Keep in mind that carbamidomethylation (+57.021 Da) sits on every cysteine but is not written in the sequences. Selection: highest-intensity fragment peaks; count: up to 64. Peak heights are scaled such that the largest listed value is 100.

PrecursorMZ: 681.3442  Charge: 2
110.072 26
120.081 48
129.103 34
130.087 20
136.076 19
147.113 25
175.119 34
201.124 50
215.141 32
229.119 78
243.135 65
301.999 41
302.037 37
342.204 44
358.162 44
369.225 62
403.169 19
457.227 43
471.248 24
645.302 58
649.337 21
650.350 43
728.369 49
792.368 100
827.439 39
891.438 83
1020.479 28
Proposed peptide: IDLEVFEM[Oxidation]PPR (prob. 0.99)
Chemical formula: C61H96N14O19S; Monoisotopic mass: 1360.6697 Da; Share of listed intensity explained: 76%; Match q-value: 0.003; Organism: Homo sapiens
Annotated peaks: 120.08 imm(F) | 175.12 y1 | 201.12 a2 | 215.14 internal-LE-CO | 229.12 b2 | 243.14 internal-LE | 342.20 b3 | 358.16 internal-DLE | 369.23 y3 | 457.23 internal-DLEV | 471.25 b4 | 645.30 y5 | 728.37 y6-CH4SO | 792.37 y6 | 827.44 y7-CH4SO | 891.44 y7 | 1020.48 y8

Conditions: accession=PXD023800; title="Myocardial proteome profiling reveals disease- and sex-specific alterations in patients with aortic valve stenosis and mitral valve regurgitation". Origin (species): Homo sapiens. The sample: run type: pooled QC; method: Q Exactive HF-X, label-free data-dependent acquisition, unfractionated. The protease used was trypsin. The peptide ions were fragmented by HCD.